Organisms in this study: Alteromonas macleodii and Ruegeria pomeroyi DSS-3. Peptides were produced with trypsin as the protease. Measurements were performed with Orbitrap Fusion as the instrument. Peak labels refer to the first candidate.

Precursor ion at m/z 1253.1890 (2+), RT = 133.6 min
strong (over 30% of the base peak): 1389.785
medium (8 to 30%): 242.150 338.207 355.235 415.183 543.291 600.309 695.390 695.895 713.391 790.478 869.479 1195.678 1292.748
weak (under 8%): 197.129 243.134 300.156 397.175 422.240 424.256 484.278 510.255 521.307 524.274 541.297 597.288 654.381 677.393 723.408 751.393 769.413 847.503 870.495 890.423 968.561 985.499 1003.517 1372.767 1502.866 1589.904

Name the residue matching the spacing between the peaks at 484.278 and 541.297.
Peak-to-peak difference 57.019; matches glycine (G), residue mass 57.021.

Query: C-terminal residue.
That is lysine (K).

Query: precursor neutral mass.
By the relation M = (m/z − 1.00728) × 2, M is 2504.363 Da.

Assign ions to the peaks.
242.150: b2 | 243.134: int IE | 300.156: int IEG | 338.207: b3-NH3 | 355.235: b3 | 415.183: int EGLD | 422.240: int PPGGI | 424.256: int PGGIV | 484.278: b4 | 521.307: int PPGGIV | 524.274: b5-NH3 | 541.297: b5 | 543.291: y6 | 600.309: y7 | 654.381: b6 | 695.390: y16^2 | 695.895: y16^2 iso1 | 713.391: y8 | 751.393: b7-H2O | 769.413: b7 | 869.479: y10 | 968.561: y11 | 985.499: b9-H2O | 1003.517: b9 | 1195.678: y14 | 1292.748: y15 | 1372.767: y16-NH3 | 1389.785: y16 | 1502.866: y17 | 1589.904: y18

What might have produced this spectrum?
QLIEGLDFSLPPGGIVGVIGPNGAGK
Match probability: 99%